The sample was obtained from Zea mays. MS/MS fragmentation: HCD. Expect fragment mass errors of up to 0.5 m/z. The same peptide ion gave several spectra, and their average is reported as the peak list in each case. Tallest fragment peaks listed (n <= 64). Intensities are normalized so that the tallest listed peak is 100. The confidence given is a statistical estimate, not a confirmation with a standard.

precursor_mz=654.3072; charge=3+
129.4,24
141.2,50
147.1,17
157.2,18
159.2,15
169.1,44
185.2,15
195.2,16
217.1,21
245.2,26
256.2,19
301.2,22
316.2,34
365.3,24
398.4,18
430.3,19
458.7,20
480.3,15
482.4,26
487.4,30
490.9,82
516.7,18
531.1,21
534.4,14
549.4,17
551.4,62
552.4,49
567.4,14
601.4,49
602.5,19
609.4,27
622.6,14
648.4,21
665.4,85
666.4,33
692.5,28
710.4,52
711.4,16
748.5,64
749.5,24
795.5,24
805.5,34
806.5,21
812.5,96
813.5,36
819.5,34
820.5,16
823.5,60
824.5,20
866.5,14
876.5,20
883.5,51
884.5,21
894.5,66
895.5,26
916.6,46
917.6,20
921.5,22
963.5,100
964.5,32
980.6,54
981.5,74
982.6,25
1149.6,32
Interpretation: DEAVHGTLASPAFNGEM[Oxidation]AK (confident)
Modifications: oxidation on M17
Chemical formula: C83H129N23O30S
Theoretical neutral mass: 1959.8996 Da
Share of listed intensity explained: 57%
Stretches of unproven order: D1-E2, H5-G6, L8-A9, G15-E16, M17-A18
Ions assigned: 812.5 = y7 | 665.4 = y6 | 490.9 = y9++ | 981.5 = b10 | 894.5 = b9 | 551.4 = y5 | 823.5 = b8 or y16++ | 980.6 = y9 | 710.4 = b7 | 883.5 = y8 | 813.5 = y7 isotope | 316.2 = b3 | 805.5 = b8-H2O | 666.4 = y6 isotope | 1149.6 = b12 | 692.5 = b7-H2O | 609.4 = b6 | 245.2 = b2 | 895.5 = b9 isotope | 982.6 = b10 isotope | 795.5 = y7-NH3 or a8 | 365.3 = y3 | 806.5 = b8-H2O isotope | 884.5 = y8 isotope | 217.1 = a2 | 531.1 = b11-H2O++ | 876.5 = b9-H2O | 516.7 = y15+++ | 147.1 = y1 | 549.4 = y16+++ | 711.4 = b7 isotope | 866.5 = y8-NH3